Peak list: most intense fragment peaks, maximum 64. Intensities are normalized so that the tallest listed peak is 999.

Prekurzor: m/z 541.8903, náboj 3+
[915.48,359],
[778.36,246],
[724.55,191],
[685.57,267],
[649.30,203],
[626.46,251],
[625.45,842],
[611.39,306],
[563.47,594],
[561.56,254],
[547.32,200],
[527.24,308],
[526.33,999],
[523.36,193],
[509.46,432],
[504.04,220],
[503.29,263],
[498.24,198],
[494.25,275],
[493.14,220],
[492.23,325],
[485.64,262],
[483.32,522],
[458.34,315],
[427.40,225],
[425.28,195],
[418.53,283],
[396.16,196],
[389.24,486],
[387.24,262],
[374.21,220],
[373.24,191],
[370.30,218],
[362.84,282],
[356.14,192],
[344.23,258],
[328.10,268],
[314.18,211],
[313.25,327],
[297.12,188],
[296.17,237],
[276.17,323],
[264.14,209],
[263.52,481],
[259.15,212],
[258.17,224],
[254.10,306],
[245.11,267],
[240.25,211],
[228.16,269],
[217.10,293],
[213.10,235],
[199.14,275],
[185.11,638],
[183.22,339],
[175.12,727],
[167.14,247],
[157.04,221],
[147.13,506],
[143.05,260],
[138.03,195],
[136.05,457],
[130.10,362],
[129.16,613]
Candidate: S[Phospho]PSFPIHEEDEEK
Confidence: 65%
Not ruled out: SPS[Phospho]FPIHEEDEEK [35%]
Protein match: E3 ubiquitin-protein ligase MGRN1 (Mgrn1, Q9D074)
Location: 435-447
Taxon: Mus musculus
Interpreted peaks, taking the likeliest candidate: {"y1-H2O": 129.16, "y1": 147.13, "b2-H3PO4": 167.14, "b3-H3PO4": 254.10, "y2-H2O": 258.17, "y2": 276.17, "y3-H2O": 387.24, "y7^2+": 458.34, "b5-H3PO4": 498.24, "b9-H3PO4^2+": 504.04, "precursor-H3PO4^3+": 509.46, "b10-H3PO4^2+": 561.56, "y9^2+": 563.47, "y5": 649.30, "y6": 778.36, "y7": 915.48}

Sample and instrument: The specimen is from Mus musculus. Source instrument: Orbitrap Fusion Lumos. Fragment tolerance: 0.5 m/z.